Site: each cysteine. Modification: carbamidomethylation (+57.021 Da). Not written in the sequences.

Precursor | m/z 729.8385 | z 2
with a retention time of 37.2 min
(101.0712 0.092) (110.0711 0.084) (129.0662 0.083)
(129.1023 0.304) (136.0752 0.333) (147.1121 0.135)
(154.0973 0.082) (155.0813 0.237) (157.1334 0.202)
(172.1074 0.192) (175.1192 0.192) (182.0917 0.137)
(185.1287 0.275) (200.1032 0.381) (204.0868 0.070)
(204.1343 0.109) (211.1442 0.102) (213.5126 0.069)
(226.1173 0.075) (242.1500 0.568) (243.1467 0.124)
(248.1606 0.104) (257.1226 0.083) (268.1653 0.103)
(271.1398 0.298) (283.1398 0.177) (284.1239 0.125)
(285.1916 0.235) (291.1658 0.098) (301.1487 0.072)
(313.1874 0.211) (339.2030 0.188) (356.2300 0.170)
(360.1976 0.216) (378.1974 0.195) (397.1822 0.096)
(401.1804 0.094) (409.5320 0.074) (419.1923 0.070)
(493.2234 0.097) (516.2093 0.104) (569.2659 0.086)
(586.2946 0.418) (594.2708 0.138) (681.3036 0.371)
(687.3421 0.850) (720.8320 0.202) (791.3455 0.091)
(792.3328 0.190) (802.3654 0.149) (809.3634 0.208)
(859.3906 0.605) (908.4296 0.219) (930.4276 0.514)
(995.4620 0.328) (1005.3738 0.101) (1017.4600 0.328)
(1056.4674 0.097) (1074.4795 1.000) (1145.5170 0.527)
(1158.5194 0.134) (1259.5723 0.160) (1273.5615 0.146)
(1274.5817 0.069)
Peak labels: 147.1121: y1 +K, 204.1343: y2 +G, 291.1658: y3 +S, 378.1974: y4 +S, 493.2234: y5 +D, 594.2708: y6 +T, 681.3036: y7 +S, 809.3634: y8 +Q, 908.4296: y9 +V, 995.4620: y10 +S, 1158.5194: y11 +Y, 1259.5723: y12 +T, 200.1032: b2 +QA, 301.1487: b3 +T, 129.1023: y1-H2O, 791.3455: y8-H2O, 792.3328: y8-NH3, 182.0917: b2-H2O, 283.1398: b3-H2O, 284.1239: b3-NH3, 101.0712: a1, 172.1074: a2, 720.8320: precursor-H2O++, 136.0752: immonium Y
Matches:
* QATYSVQSTDSSGK	secure
Formula: C59H95N17O26 | Precursor mass error: -0.7 ppm | Bond coverage: 12 of 13 | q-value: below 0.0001 | Protein match: LIM zinc-binding domain-containing protein (DPMN_157902, A0A9D4ELF1) | Residues: 144-157 | Precursor neutral mass: 1457.662 Da

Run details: The sample analysed here came from Dreissena rostriformis bugensis. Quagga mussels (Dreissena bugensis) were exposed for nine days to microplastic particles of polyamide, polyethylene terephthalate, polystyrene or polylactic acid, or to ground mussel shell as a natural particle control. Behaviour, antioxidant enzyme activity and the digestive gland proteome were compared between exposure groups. Experimental condition: material: digestive gland. Peptides were generated by digestion with trypsin. Instrument used: Q Exactive HF-X.